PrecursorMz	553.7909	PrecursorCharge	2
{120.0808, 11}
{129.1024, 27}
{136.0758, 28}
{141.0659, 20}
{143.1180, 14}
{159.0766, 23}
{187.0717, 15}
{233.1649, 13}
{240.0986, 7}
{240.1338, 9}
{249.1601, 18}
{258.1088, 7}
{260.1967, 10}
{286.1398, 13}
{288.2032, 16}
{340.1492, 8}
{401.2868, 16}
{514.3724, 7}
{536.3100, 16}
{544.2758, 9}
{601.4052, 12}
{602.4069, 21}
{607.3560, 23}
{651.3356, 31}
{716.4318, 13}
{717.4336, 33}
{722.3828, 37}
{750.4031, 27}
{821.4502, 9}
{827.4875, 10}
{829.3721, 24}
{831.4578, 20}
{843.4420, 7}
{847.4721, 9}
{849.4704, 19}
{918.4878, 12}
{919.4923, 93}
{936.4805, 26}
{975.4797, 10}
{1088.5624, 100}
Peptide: QEVVDFEKL
Confidence: 0.99
Other possibilities: none close
Theoretical neutral mass: 1105.5655 Da
Intensity explained: 23%
Cleavages seen: 6 of 8
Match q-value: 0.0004
Source protein: Protein HTATIP2 (HTATIP2, Q9BUP3)
Residues: 67-75
Order taken from the database: Q1-E2, F6-E7
Peak labels:
- imm(F), 120.0808
- b2-H2O, 240.0986
- b2, 258.1088
- y2, 260.1967
- b3-NH3, 340.1492
- y4, 536.3100
- y5, 651.3356
- y6, 750.4031
- b7-H2O, 829.3721
- y7-H2O, 831.4578
- y7, 849.4704
- b8, 975.4797
Probably mixed in: GESDDSILRL, 2+, precursor 552.78. Ions: b2 187.0717, y2 288.2032, y3 401.2868, y4 514.3724, y5 601.4052, y6 716.4318, y8 918.4878

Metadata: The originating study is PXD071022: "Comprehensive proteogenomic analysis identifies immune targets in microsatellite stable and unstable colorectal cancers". organism=Homo sapiens. Sample conditions: material: primary tumor tissue (colon); clinical group: colorectal adenocarcinoma; extract: HLA class I peptides (W6/32 immunoprecipitation). Note that the peptides were measured with no protease digestion. Mass spectrometer used: Orbitrap Ascend.